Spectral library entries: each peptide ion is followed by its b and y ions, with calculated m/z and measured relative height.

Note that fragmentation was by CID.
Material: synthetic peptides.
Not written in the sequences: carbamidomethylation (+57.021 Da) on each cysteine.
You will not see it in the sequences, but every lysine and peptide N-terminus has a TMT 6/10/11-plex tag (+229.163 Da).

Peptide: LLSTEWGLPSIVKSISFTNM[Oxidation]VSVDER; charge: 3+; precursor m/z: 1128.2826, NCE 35
456.338:7[b2] 773.461:27[b5] 942.074:20[b13++]
959.540:13[b6] 985.590:20[b14++] 1016.561:27[b7]
1042.132:27[b15++] 1066.483:7[y9] 1085.648:27[b16++]
1129.646:13[b8] 1209.706:7[b18++] 1212.654:20[y20++]
1213.552:7[y10] 1266.728:7[b19++] 1300.584:13[y11]
1305.694:27[y21++] 1370.215:7[y22++] 1389.779:13[b21++]
1420.739:7[y23++] 1433.295:13[b22++] 1464.255:20[y24++]
1500.700:7[y13] 1520.797:20[y25++] 1540.343:100[b24++]
1604.864:13[b25++]

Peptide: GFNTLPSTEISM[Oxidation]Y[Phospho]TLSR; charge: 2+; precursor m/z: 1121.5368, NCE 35
375.235:2[y3] 434.260:6[b2] 476.283:2[y4]
548.303:14[b3] 648.781:2[y10++] 649.351:33[b4]
692.297:3[y11++] 719.312:6[y5] 762.435:100[b5]
797.365:2[y13++] 847.889:3[y14++] 859.488:13[b6]
866.348:3[y6] 946.520:10[b7] 953.380:12[y7]
978.445:2[y16++] 1047.567:8[b8] 1066.464:16[y8]
1176.610:15[b9] 1195.506:3[y9] 1289.694:20[b10]
1296.554:7[y10] 1376.726:4[b11] 1383.586:7[y11]
1480.639:81[y12] 1523.761:3[b12] 1593.723:5[y13]
1694.771:3[y14] 1808.814:5[y15] 1867.839:2[b14]
1980.923:1[b15]

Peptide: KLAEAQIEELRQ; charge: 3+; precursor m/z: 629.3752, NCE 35
294.218:7[b1++] 303.178:1[y2] 350.760:9[b2++]
386.278:17[b3++] 416.262:38[y3] 450.800:47[b4++]
486.318:22[b5++] 545.304:13[y4] 550.347:83[b6++]
593.807:1[y10++] 606.889:23[b7++] 671.411:55[b8++]
674.347:16[y5] 735.932:100[b9++] 771.549:2[b3]
787.431:17[y6] 792.474:13[b10++] 870.525:7[b11++]
900.592:4[b4] 915.489:7[y7] 971.629:4[b5]
986.527:13[y8] 1099.688:4[b6] 1115.569:7[y9]
1186.606:4[y10] 1299.690:2[y11]